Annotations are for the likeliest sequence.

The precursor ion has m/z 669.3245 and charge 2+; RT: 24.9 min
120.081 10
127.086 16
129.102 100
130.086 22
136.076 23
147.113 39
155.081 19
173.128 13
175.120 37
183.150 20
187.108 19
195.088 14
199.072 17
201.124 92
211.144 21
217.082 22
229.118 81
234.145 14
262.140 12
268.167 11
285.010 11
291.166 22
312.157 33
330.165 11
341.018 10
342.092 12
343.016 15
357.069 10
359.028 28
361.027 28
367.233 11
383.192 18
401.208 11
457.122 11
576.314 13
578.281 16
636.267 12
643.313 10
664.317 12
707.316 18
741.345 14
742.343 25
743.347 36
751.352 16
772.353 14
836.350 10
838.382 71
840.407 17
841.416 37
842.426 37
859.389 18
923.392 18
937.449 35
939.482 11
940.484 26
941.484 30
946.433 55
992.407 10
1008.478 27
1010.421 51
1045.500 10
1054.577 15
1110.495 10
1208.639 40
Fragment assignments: 129.102 (y1-18), 130.086 (y1-17), 147.113 (y1), 199.072 (b2-18), 217.082 (b2), 262.140 (y2), 312.157 (b3-18), 330.165 (b3), 383.192 (b4-18), 401.208 (b4), 664.317 (y6), 743.347 (b8-18), 751.352 (y7), 838.382 (y8), 937.449 (y9), 1008.478 (y10)
Top hit: ESLAVSSSSVEDK, secure
Molecular formula: C54H92N14O25
Calculated mass: 1336.6358 Da
Precursor mass error: -1.0 ppm
Intensity explained: 31%
Backbone bonds with an ion: 8 of 12
Residues the ladder does not order: E1-S2, S8-E11
Looks chimeric with: KGPLVVYGTEGSK, 2+, precursor 667.87. Ions: 234.145 (y2), 291.166 (y3), 578.281 (y6), 741.345 (y7), 840.407 (y8), 939.482 (y9)

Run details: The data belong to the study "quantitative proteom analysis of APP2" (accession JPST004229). The sample was obtained from Arabidopsis thaliana. The peptides come from proteins digested with trypsin. Instrument used: Orbitrap Exploris 480. Fragmentation used: HCD.